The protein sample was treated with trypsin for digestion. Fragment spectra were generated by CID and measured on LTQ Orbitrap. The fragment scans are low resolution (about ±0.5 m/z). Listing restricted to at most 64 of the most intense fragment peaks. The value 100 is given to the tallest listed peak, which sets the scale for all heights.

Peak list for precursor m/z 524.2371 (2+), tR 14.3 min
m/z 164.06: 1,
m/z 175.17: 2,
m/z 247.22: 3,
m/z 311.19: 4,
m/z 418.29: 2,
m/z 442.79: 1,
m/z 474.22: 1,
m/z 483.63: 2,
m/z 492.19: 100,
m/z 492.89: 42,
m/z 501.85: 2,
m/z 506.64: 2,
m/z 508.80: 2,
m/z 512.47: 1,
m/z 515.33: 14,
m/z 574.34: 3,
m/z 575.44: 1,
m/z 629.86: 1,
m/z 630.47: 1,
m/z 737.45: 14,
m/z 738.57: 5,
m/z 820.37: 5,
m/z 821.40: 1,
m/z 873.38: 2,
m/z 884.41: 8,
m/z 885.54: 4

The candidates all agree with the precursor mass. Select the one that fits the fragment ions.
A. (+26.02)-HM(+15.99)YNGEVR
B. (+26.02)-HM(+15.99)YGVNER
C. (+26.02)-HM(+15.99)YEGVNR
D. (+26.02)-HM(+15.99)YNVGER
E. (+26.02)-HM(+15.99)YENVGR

B

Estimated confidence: 0.85
Annotated peaks: y1+ 175.17; b2+ 311.19; y3+ 418.29; b3+ 474.22; parent-H2O++ 515.33; y5+ 574.34; y5+ 13C 575.44; y6+ 737.45; y6+ 13C 738.57; b7+ 873.38; y7+ 884.41; y7+ 13C 885.54